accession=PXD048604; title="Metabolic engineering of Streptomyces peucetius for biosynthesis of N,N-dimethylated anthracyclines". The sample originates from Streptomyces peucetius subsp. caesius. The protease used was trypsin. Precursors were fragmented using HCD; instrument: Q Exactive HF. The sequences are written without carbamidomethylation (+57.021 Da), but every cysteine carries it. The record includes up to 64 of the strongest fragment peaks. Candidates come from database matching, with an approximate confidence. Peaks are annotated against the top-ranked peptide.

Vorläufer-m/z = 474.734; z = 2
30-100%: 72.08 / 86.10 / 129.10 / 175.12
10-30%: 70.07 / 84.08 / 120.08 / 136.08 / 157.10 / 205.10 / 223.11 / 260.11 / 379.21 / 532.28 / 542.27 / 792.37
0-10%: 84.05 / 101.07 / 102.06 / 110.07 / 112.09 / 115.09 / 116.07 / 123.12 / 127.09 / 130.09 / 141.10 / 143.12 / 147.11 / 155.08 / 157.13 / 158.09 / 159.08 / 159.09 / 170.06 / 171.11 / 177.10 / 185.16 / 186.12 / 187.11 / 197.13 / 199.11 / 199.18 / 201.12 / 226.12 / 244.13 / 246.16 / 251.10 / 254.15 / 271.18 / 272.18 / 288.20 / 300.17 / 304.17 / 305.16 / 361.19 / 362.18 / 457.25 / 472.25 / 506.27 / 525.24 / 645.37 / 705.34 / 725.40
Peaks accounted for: {"y1 +R": 175.12, "y3 +GF": 379.21, "y4 +Y": 542.27, "y5 +Y": 705.34, "y6 +S": 792.37, "b2 +GV": 157.10, "b3 +S": 244.13, "y1-NH3": 158.09, "y2-NH3": 305.16, "y3-NH3": 362.18, "y4-NH3": 525.24, "b3-H2O": 226.12, "a2": 129.10, "internal GF-CO": 177.10, "internal VS": 187.11, "internal GF": 205.10, "internal SY-CO": 223.11, "internal SY": 251.10, "imm(V)": 72.08, "imm(R-NH3)": 112.09, "imm(F)": 120.08, "imm(Y)": 136.08}
First choice: GVSYYGFR
Match probability: 99%
Modified residues: none
Chemical formula: C45H61N11O12
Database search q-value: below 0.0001
Source protein: ATP synthase gamma chain (atpG, A0ABY6IES3)
Protein's organism: Streptomyces peucetius
Residues whose order the peaks leave open: G1-V2, G6-F7